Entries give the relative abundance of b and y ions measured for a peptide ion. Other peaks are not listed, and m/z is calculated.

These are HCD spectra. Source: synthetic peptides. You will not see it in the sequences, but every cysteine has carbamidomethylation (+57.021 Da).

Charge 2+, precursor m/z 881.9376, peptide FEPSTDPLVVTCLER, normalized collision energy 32
175.1190 5 y1
277.1183 8 b2
304.1616 1 y2
417.2456 1 y3
543.8024 8 y9²⁺
577.2762 4 y4
678.3239 14 y5
743.8821 29 y13²⁺
777.3923 31 y6
876.4608 17 y7
989.5448 7 y8
1086.5975 100 y9
1201.6245 16 y10
1302.6722 14 y11
1389.7042 11 y12
1486.7570 16 y13

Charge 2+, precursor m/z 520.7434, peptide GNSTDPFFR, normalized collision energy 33
172.0717 16 b2
175.1190 16 y1
259.1037 6 b3
283.6579 9 y4²⁺
322.1874 4 y2
469.2558 5 y3
566.3085 100 y4
681.3355 22 y5
782.3832 10 y6
869.4152 18 y7

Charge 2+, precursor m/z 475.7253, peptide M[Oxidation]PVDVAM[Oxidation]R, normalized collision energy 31
175.1190 87 y1
245.0954 33 b2
344.1638 34 b3
393.1915 90 y3
402.2076 73 y7²⁺
492.2599 38 y4
607.2868 100 y5
706.3552 87 y6
803.4080 61 y7

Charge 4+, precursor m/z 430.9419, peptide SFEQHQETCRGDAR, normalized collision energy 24
175.1190 2 y1
235.1077 10 b2
246.1561 9 y2
367.6718 2 y6²⁺
410.5195 6 y10³⁺
453.2057 4 y11³⁺
482.7169 4 y8²⁺
496.2199 100 y12³⁺
545.2427 31 y13³⁺
546.7462 6 y9²⁺
615.2756 8 y10²⁺

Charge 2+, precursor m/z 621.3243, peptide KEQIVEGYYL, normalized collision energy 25
132.1019 26 y1
258.1448 2 b2
295.1652 72 y2
364.2029 1 b6²⁺
386.2034 3 b3
392.7136 4 b7²⁺
458.2286 1 y3
474.2453 7 b8²⁺
499.2875 9 b4
515.2500 2 y4
555.7769 4 b9²⁺
598.3559 16 b5
644.2926 6 y5
727.3985 13 b6
743.3610 2 y6
784.4199 23 b7
856.4451 1 y7
947.4833 100 b8
1110.5466 31 b9

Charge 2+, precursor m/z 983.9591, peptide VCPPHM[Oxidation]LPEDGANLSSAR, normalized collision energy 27
260.1064 3 b2
738.3062 2 b6
757.3568 5 y14²⁺
775.4057 5 y8
851.3903 3 b7
854.4096 100 y16²⁺
934.4249 4 y17²⁺
1116.5280 9 y11
1192.5126 1 b10
1229.6121 3 y12
1376.6475 2 y13
1610.7592 2 y15
1707.8119 1 y16

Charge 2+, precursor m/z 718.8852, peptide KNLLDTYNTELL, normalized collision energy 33
132.1019 35 y1
245.1860 100 y2
356.2292 22 b3
469.3133 36 b4
481.7507 8 b8²⁺
532.2745 31 b9²⁺
584.3402 36 b5
685.3879 28 b6
848.4512 50 b7
962.4942 34 b8
1063.5419 24 b9
1192.5845 67 b10
1305.6685 4 b11

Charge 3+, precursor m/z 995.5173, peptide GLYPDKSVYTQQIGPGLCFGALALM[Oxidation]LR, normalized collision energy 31
171.1128 25 b2
175.1190 31 y1
288.2030 7 y2
334.1761 26 b3
435.2384 16 y3
548.3225 33 y4
619.3596 40 y5
626.8140 6 b11²⁺
690.8433 27 b12²⁺
717.8834 82 y13²⁺
732.4437 28 y6
746.3942 53 y14²⁺
747.3854 26 b13²⁺
761.3828 7 b7
802.9362 7 y15²⁺
803.4808 26 y7
860.5023 74 y8
989.4906 19 b18²⁺
1007.5707 56 y9
1023.5146 27 b9
1124.5623 15 b10
1167.6013 72 y10
1219.1146 20 b23²⁺
1252.6208 100 b11
1280.6853 18 y11
1380.6794 27 b12
1434.7596 43 y13
1491.7810 63 y14
1493.7634 35 b13

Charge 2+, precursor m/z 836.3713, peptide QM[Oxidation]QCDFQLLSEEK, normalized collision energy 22
147.1128 9 y1
276.1013 21 b2
276.1554 17 y2
404.1598 12 b3
405.1980 17 y3
492.2300 100 y4
564.1905 2 b4
605.3141 45 y5
634.7950 2 y10²⁺
679.2174 4 b5
698.8243 22 y11²⁺
718.3981 36 y6
772.3420 11 y12²⁺
826.2858 6 b6
846.4567 29 y7
954.3444 4 b7
993.5251 25 y8
1067.4285 5 b8
1108.5521 27 y9
1180.5126 10 b9
1267.5446 2 b10
1268.5828 29 y10
1396.6414 29 y11
1525.6298 1 b12

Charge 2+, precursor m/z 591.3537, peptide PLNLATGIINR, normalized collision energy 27
175.1190 4 y1
211.1441 42 b2
289.1619 6 y2
325.1870 71 b3
402.2459 10 y3
429.2638 1 y8²⁺
438.2711 30 b4
486.2853 1 y9²⁺
509.3082 18 b5
515.3300 5 y4
542.8273 2 y10²⁺
572.3515 38 y5
610.3559 6 b6
667.3774 2 b7
673.3992 79 y6
744.4363 100 y7
780.4614 3 b8
857.5203 35 y8
893.5455 1 b9
971.5632 92 y9
1007.5884 1 b10
1084.6473 16 y10

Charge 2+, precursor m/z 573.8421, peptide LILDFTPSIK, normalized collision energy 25
147.1128 19 y1
227.1754 58 b2
444.2816 8 y4
460.7580 11 y8²⁺
517.3000 7 y9²⁺
545.3293 11 y5
692.3978 18 y6
807.4247 41 y7
920.5088 100 y8

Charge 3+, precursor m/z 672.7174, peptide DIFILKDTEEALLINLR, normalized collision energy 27
175.1190 9 y1
229.1183 26 b2
288.2030 5 y2
314.7107 5 y5²⁺
371.2527 9 y6²⁺
376.1867 21 b3
402.2459 30 y3
489.2708 11 b4
515.3300 100 y4
538.2871 3 b9²⁺
602.3548 7 b5
602.8084 26 b10²⁺
628.4141 96 y5
638.3270 29 b11²⁺
694.8690 10 b12²⁺
707.8986 8 y12²⁺
741.4981 33 y6
751.4111 4 b13²⁺
764.4407 20 y13²⁺
812.5353 14 y7
820.9827 17 y14²⁺
894.5169 55 y15²⁺
941.5778 6 y8
1075.5670 5 b9
1204.6096 8 b10
1275.6467 24 b11
1388.7307 7 b12